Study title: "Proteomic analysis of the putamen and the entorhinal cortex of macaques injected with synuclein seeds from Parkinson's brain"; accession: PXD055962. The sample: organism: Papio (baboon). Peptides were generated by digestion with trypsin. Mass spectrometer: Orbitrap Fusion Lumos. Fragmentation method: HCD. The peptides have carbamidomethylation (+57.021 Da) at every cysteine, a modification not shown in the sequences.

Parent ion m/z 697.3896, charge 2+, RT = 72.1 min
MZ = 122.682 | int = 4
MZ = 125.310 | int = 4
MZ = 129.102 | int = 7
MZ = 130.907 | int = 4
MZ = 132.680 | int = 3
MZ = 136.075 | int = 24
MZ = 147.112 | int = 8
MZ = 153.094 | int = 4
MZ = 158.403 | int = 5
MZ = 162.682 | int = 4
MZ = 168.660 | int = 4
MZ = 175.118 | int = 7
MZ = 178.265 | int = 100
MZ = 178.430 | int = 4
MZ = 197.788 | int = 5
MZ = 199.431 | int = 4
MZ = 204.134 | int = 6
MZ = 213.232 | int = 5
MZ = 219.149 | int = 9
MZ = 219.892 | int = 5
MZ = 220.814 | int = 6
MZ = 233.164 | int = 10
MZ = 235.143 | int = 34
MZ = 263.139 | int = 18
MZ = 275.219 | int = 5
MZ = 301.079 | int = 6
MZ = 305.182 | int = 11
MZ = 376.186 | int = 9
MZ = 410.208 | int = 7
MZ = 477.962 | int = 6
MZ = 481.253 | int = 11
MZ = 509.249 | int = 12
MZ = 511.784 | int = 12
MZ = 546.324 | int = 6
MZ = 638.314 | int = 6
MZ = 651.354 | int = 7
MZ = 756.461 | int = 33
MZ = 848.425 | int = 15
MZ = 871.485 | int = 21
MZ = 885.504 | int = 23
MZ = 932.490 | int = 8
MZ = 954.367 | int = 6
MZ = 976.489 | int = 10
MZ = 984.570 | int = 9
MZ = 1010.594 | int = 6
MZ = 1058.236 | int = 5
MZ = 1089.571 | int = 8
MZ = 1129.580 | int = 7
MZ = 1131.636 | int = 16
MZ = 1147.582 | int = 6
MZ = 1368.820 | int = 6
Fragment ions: 235.143 a2 | 756.461 y8 | 136.075 immonium Y | 871.485 y9 | 263.139 b2 | 1131.636 y11 | 376.186 FLD internal | 984.570 y10 | 147.112 y1 | 410.208 b3 | 129.102 y1-18 | 546.324 y6 | 638.314 b5
Proposed sequence: YVFLDPLAGAVTK
Chance of being right: 0.99
Other contenders: none
Chemical formula: C67H104N14O18
Calculated monoisotopic mass: 1392.7653 Da
Share of listed intensity explained: 35%
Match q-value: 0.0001
Protein: WASH complex subunit 1 (WASHC1, A0A2I3M0M5)
Protein positions: 249-261
Neutral mass: 1392.765 Da
Residues whose order the peaks leave open: Y1-V2, P6-L7, A8-T12